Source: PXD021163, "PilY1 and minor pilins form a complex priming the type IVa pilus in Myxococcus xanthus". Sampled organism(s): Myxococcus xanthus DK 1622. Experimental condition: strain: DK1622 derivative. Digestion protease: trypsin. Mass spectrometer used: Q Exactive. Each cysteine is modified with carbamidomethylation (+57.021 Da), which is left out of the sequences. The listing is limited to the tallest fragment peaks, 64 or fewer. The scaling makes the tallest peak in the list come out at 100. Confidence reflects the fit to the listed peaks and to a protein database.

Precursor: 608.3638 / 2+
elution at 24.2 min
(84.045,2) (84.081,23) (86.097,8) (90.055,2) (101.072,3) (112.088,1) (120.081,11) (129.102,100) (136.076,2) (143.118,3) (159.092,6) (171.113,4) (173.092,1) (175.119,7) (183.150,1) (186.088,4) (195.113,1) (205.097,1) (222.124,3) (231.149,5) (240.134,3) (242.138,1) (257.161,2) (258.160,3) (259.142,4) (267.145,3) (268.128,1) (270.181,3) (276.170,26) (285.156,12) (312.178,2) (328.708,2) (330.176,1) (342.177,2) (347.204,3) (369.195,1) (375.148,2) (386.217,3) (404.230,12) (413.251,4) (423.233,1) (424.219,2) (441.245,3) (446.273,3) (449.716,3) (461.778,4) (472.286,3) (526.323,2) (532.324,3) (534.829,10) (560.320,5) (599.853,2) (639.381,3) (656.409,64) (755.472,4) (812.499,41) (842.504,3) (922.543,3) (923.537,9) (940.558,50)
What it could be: {"FKQGVPLVATR": 0.99}
Chemical formula: C56H94N16O14; Calculated monoisotopic mass: 1214.7135 Da; Precursor mass error: -0.4 ppm; Share of listed intensity explained: 68%; Bond coverage: 9 of 10; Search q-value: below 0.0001; From protein: Cell surface protein (MXAN_4442, Q1D410); Taxon: Myxococcus xanthus
Assigned peaks:
656.409	y6
940.558	b9
812.499	y8
276.170	b2
84.081	imm(K-NH3)
404.230	b3
285.156	int(QGV)
120.081	imm(F)
534.829	y10^2
923.537	b9-NH3
86.097	imm(L/I)
175.119	y1
560.320	b5
755.472	y7
461.778	b9-H2O^2
171.113	int(VA)
413.251	int(KQGV)
259.142	b2-NH3
186.088	int(QG)
101.072	imm(Q)
922.543	b9-H2O
532.324	a5
258.160	b2-H2O
347.204	y3
143.118	int(VA-CO)
639.381	y6-NH3
386.217	b3-H2O
446.273	y4
328.708	y6^2
84.045	imm(Q-NH3)
257.161	int(KQ)
599.853	parent-NH3^2
173.092	int(AT)
112.088	imm(R-NH3)
330.176	y3-NH3